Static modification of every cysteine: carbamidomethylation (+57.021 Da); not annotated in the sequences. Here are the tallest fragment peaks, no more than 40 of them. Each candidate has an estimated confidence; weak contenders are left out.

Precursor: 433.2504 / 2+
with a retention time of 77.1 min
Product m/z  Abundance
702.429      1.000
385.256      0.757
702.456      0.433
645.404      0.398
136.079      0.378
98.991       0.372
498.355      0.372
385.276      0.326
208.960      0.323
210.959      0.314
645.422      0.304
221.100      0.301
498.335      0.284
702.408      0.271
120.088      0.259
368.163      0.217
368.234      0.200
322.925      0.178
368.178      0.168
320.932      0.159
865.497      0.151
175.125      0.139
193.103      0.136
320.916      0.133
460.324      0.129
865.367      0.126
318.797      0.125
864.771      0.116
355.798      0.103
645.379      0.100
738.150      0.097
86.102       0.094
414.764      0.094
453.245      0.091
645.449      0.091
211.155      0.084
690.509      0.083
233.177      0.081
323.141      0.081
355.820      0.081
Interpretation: YGFLPIR
Probability correct: 99%
Alternatives: none in contention
PTMs: none
Formula: C43H64N10O9
Precursor mass error: +0.5 ppm
Bond coverage: 5 of 6
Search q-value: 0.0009
Fragment matches: 136.079 = a1; 175.125 = y1; 193.103 = a2; 221.100 = b2; 368.163 = b3; 368.234 = y3-NH3; 385.256 = y3; 498.335 = y4; 645.404 = y5; 702.429 = y6; 865.497 = parent

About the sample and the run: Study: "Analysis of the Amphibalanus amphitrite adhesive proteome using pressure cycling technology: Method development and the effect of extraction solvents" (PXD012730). The sample was prepared from Amphibalanus amphitrite. The sample: material: adhesive (gummy glue). Peptides were produced with trypsin as the protease. The spectra were recorded on TripleTOF 5600.